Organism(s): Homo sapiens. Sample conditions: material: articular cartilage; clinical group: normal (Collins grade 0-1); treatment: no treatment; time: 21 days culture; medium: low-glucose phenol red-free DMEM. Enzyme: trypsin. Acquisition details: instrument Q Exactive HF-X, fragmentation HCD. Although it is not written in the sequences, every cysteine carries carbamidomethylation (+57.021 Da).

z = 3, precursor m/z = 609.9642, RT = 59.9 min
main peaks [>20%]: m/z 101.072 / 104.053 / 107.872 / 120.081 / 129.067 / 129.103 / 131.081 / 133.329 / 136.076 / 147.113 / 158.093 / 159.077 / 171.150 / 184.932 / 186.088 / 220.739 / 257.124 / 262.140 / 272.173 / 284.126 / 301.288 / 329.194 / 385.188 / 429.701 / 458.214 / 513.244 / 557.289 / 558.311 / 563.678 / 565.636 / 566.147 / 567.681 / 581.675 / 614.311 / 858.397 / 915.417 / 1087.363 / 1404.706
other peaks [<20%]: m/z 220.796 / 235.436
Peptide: AGGAQLGVMQGPM[Oxidation]GPMGPR
Posterior probability: 0.99
Could also be: none close
Formula: C75H126N24O23S3
Theoretical neutral mass: 1826.8590 Da
Precursor mass error: +6.4 ppm
Intensity explained: 45%
Cleavages seen: 10 of 18
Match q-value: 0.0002
Species: Homo sapiens
Order taken from the database: A1-G2, L6-Q10, P12-M13, P15-M16, P18-R19
Annotated peaks: 101.072 (a2), 104.053 (M immonium), 129.067 (b2), 158.093 (a3), 186.088 (b3), 257.124 (b4), 272.173 (y2), 329.194 (y3), 385.188 (b5), 429.701 (y8 2+), 458.214 (y9 2+), 557.289 (y5), 614.311 (y6), 858.397 (y8), 915.417 (y9)